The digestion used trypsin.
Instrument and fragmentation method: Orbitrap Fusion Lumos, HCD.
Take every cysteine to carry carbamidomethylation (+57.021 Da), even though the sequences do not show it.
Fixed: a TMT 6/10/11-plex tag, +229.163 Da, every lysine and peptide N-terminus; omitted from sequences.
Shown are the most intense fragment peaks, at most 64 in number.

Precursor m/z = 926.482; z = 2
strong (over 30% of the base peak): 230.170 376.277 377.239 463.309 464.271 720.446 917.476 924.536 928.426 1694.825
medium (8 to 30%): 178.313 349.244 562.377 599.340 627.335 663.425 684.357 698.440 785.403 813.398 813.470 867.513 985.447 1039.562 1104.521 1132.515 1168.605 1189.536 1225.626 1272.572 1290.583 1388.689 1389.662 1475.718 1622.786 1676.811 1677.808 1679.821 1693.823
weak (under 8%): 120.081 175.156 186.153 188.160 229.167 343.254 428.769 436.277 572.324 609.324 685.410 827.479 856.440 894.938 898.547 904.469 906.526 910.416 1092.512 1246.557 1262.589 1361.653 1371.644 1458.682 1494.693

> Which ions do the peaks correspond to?
Imm-F: 120.081
cleaved tag: 230.170
a1: 349.244
y1: 376.277
b1: 377.239
a2: 436.277
y2: 463.309
b2: 464.271
y3: 562.377
a3: 599.340
b3-H2O: 609.324
b3: 627.335
y4: 663.425
b4: 684.357
y5: 720.446
a5: 785.403
b5: 813.398
y6: 867.513
y7-H2O: 906.526
b6-H2O: 910.416
precursor-H2O(2+): 917.476
y7: 924.536
b6: 928.426
b7: 985.447
y8: 1039.562
a8: 1104.521
b8: 1132.515
y9: 1168.605
b9: 1189.536
y10: 1225.626
a10: 1262.589
b10-H2O: 1272.572
b10: 1290.583
a11: 1361.653
b11-H2O: 1371.644
y11: 1388.689
b11: 1389.662
b12-H2O: 1458.682
y12: 1475.718

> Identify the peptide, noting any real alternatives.
FSYGEDGFGTVSK
Assignment confidence: 99%

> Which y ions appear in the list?
y1, y2, y3, y4, y5, y6, y7, y8, y9, y10, y11 and y12.

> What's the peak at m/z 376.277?
m/z 376.277 is labelled y1, which refers to the last residue (K), charge 1+.